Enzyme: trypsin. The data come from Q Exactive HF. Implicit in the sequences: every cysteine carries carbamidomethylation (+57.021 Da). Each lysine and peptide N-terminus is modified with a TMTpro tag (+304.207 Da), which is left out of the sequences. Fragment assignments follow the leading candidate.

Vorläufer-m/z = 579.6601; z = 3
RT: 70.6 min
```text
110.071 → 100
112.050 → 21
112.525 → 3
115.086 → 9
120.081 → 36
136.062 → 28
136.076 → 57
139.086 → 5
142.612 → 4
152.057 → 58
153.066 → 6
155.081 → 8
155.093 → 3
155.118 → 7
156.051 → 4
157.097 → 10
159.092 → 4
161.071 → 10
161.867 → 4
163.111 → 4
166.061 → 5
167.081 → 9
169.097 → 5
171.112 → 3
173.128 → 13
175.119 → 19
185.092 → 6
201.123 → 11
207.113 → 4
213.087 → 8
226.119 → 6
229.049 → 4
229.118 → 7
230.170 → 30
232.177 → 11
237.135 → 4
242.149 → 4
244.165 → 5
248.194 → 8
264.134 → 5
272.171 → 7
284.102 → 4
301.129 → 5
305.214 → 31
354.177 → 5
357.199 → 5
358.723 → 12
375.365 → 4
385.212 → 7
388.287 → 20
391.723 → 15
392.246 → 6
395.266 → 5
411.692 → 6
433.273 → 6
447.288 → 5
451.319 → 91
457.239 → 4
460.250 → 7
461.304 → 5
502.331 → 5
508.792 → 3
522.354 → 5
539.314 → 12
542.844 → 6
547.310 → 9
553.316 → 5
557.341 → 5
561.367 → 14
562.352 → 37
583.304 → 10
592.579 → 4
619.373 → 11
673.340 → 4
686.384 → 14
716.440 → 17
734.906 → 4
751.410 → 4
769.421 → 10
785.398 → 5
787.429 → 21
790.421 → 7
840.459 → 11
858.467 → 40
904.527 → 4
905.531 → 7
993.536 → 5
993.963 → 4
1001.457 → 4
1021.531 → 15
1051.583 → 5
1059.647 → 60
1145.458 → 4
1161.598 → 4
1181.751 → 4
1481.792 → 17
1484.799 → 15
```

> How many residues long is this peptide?
A total of 9 residues.

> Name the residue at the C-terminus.
Lysine, i.e. K.

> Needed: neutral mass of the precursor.
Subtract 1.00728 from the m/z and multiply the result by 3: 1735.958 Da.

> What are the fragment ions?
{"451.32": "y1 +K", "716.44": "y3 +HQ", "358.72": "y3²⁺", "1051.58": "y6 +TAY", "392.25": "b1 +S", "539.31": "b2 +F", "686.38": "b3 +F", "787.43": "b4 +T", "858.47": "b5 +A", "1021.53": "b6 +Y", "561.37": "y2-H2O", "562.35": "y2-NH3", "769.42": "b4-H2O", "840.46": "b5-H2O", "993.54": "a6", "301.13": "int. YH", "110.07": "Imm-H", "120.08": "Imm-F", "136.08": "Imm-Y", "305.21": "tag ion"}

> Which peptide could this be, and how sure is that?
SFFTAYHQK
Estimated probability: 0.99

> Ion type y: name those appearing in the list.
y1, y3 and y6.

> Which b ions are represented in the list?
b1, b2, b3, b4, b5 and b6.

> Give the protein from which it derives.
protein-ribulosamine 3-kinase (Fn3k, D3ZZU8), residues 258 to 266.

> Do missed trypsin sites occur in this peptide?
Zero.